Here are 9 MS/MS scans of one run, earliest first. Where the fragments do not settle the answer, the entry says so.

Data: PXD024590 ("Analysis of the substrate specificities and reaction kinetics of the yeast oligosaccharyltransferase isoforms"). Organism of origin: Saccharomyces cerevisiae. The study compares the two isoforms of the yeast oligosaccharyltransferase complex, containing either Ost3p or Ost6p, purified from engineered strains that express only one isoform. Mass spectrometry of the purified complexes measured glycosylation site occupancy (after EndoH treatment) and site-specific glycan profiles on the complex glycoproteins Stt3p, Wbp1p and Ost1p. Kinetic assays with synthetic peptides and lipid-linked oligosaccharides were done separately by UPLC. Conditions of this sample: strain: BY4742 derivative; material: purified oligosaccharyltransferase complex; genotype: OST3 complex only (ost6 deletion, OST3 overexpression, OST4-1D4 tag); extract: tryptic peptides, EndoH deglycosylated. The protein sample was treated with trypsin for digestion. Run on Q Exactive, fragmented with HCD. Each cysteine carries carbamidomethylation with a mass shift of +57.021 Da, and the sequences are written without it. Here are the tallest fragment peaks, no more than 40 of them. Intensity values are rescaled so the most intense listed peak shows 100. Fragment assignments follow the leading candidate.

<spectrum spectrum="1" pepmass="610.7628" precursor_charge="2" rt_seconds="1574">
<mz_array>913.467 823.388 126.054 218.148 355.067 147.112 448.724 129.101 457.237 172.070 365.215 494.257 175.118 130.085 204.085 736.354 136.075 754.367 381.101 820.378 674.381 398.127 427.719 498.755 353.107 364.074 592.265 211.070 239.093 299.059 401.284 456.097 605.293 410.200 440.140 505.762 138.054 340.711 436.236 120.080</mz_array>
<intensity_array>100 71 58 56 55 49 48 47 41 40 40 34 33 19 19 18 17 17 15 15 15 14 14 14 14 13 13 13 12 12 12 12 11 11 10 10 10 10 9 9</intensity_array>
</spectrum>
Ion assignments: no ion series assigned
Sequences that fit: none found

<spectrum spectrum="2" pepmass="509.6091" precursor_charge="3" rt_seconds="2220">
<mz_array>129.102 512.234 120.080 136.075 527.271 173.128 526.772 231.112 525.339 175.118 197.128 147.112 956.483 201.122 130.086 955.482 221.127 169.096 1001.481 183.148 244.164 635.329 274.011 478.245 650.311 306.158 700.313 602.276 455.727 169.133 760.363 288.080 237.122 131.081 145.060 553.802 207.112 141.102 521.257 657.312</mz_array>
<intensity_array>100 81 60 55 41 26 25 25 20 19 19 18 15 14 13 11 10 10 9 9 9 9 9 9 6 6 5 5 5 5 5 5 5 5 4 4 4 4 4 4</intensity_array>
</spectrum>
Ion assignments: no ion series assigned
Sequences that fit: none found

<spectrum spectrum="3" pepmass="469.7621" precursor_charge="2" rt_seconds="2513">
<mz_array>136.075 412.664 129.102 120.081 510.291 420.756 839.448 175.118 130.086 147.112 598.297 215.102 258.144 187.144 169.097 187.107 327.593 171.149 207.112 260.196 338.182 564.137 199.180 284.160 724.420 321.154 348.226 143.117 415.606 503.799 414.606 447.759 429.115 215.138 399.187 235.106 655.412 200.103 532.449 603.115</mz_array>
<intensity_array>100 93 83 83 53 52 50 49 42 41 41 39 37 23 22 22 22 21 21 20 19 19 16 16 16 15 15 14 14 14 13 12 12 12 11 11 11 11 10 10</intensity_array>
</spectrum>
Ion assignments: {"y1-H2O+": 129.10, "y1-NH3+": 130.09, "immonium Y": 136.08, "y1+": 147.11, "a2+": 187.11, "b2+": 215.10, "y2+": 260.20, "y4+": 510.29, "y6+": 724.42, "y7+": 839.45}
Sequences that fit: {"VDTISYIK": 0.90}

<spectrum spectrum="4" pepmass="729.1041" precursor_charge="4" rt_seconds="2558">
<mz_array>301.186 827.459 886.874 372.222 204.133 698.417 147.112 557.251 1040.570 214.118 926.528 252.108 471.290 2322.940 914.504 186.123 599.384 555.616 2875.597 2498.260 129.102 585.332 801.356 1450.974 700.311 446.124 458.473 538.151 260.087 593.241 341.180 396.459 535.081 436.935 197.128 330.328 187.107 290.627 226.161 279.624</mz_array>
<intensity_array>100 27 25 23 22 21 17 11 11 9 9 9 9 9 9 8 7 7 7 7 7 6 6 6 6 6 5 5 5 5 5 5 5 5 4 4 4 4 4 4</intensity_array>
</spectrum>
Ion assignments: no ion series assigned
Sequences that fit: no peptide assigned

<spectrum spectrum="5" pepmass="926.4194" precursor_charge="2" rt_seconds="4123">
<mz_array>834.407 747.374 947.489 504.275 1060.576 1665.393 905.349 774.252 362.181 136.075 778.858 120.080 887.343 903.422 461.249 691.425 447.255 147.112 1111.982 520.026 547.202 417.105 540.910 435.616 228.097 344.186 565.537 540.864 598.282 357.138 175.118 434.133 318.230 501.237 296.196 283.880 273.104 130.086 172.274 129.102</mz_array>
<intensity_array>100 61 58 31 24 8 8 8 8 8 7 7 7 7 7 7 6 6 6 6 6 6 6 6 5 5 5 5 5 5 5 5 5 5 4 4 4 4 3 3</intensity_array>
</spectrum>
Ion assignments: no ion series assigned
Sequences that fit: unidentified

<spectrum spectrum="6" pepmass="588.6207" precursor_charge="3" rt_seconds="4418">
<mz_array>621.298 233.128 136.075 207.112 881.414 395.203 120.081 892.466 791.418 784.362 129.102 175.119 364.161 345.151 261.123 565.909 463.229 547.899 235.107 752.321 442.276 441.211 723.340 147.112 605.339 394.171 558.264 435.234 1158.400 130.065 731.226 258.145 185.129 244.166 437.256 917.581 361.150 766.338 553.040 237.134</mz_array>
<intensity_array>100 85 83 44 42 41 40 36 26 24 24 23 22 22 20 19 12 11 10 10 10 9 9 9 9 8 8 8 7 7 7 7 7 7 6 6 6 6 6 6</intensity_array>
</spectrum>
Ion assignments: no ion series assigned
Sequences that fit: unassigned

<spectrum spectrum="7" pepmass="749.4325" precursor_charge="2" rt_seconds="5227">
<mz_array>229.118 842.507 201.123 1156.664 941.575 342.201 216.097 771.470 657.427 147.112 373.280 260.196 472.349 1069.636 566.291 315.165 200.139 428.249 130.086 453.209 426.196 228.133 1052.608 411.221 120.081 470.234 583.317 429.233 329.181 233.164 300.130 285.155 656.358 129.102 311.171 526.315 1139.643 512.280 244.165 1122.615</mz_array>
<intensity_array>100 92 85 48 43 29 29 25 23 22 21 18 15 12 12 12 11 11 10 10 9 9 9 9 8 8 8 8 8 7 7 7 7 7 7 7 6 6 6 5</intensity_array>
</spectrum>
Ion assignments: no ion series assigned
Sequences that fit: no reliable match

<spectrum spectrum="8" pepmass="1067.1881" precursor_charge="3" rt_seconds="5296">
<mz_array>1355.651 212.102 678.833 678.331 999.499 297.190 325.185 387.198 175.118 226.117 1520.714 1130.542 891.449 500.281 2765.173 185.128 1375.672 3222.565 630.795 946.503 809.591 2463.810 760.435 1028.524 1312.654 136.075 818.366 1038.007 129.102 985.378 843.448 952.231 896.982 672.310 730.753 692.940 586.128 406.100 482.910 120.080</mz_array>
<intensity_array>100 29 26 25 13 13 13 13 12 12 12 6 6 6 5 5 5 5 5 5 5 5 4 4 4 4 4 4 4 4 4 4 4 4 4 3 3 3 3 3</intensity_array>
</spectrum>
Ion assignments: {"immonium F": 120.08, "immonium Y": 136.08, "y1+": 175.12, "b2+": 185.13, "internal-PN": 212.10, "internal-PQ": 226.12, "internal-PNI": 325.19, "b12++": 630.80, "y11++": 678.33, "y11++ isotope": 678.83, "b8+": 818.37, "y8+": 999.50, "y9+": 1130.54, "y11+": 1355.65, "b14+": 1520.71}
Sequences that fit: {"IAATM[Oxidation]ENAQKGEIM[Oxidation]PNIPQMSAFWYAVR": 0.90}

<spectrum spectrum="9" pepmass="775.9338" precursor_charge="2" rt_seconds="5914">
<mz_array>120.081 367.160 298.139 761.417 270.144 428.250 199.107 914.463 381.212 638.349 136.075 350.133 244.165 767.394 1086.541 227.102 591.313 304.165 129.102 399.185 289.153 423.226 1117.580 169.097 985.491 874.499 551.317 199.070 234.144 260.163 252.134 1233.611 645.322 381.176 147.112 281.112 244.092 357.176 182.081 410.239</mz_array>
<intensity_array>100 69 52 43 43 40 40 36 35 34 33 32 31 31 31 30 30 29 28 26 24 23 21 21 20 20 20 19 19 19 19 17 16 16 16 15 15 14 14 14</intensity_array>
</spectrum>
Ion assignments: no ion series assigned
Sequences that fit: no peptide assigned